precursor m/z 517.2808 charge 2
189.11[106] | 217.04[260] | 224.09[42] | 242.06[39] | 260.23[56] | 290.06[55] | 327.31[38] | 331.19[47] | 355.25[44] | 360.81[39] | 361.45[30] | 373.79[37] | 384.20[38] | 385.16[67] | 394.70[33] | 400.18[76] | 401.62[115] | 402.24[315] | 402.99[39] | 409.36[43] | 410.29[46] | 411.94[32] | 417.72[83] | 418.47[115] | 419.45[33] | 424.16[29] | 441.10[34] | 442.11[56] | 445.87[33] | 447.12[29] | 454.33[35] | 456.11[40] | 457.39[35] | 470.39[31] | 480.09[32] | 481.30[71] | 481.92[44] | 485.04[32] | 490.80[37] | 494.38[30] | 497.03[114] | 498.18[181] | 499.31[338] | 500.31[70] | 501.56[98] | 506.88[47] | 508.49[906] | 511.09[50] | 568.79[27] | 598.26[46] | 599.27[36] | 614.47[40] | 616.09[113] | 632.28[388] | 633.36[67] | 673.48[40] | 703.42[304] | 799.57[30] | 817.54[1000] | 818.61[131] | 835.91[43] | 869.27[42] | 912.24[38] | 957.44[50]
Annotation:
260.23 → y2
361.45 → y3
418.47 → y4
632.28 → y6
703.42 → y7
817.54 → y8
217.04 → b2
331.19 → b3
402.24 → b4
616.09 → b6
673.48 → b7
614.47 → y6-18
799.57 → y8-18
384.20 → b4-18
385.16 → b4-17
498.18 → b5-17
598.26 → b6-18
189.11 → a2
508.49 → prec-18^2+
419.45 → y4 iso1
633.36 → y6 iso1
818.61 → y8 iso1
Assignment: SENALTGTLK
Confidence: 99%
Next best: nothing close
Elemental formula: C43H76N12O17 | Matched intensity: 65% | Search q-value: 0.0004 | Organism: Eubacterium maltosivorans | Precursor neutral mass: 1032.547 Da | Order taken from the database: S1-E2, L5-T6, L9-K10

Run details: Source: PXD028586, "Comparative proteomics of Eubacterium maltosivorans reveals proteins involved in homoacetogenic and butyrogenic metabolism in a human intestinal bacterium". The sample was sourced from Eubacterium maltosivorans. Cells harvested at late exponential phase; in-stage-tip preparation with DTT reduction, acrylamide alkylation, on-tip trypsin digestion on C18 membranes; nanoLC-MS/MS on an LTQ-Orbitrap XL. Sample conditions: material: cells; time: late exponential phase. Digestion protease: trypsin. Fragmentation by CID. MS2 resolution: low (0.5 m/z tolerance).